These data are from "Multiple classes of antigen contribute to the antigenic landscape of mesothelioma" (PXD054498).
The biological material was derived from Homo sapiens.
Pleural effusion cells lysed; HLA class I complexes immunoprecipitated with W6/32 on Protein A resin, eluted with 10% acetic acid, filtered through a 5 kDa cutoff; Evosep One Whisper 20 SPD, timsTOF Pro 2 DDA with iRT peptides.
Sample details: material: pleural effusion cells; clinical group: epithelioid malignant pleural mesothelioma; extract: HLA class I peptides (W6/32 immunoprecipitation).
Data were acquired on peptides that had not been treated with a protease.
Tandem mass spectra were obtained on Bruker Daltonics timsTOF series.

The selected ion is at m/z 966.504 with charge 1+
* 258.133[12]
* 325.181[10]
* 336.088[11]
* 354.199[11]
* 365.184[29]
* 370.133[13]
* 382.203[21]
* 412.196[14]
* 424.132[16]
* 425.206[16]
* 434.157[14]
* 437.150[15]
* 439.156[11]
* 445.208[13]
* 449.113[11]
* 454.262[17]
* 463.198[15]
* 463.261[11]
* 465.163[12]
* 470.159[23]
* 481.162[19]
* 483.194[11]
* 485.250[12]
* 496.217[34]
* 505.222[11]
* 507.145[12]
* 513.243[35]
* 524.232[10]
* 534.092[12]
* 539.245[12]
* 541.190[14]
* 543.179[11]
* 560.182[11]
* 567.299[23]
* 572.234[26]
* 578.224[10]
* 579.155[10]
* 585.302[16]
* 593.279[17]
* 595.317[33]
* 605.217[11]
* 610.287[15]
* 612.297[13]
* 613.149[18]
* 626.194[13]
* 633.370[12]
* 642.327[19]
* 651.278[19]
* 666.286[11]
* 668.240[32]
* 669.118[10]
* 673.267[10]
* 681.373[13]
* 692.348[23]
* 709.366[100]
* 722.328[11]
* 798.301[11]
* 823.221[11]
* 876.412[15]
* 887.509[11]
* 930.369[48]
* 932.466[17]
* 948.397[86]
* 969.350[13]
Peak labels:
y5: 454.262
y6 +M: 585.302
y7 +G: 642.327
b3 +NPL: 325.181
b4 +G: 382.203
b5 +M: 513.243
b6 +P: 610.287
b7 +V: 709.366
b5-NH3: 496.217
b6-NH3: 593.279
b7-NH3: 692.348
a5: 485.250
a7: 681.373
internal PLGMPV: 595.317
Call: NPLGMPVPAA (confidence 0.99)
Modifications: none
Chemical formula: C43H71N11O12S
Explained intensity: 31%
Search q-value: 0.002
Neutral mass: 965.497 Da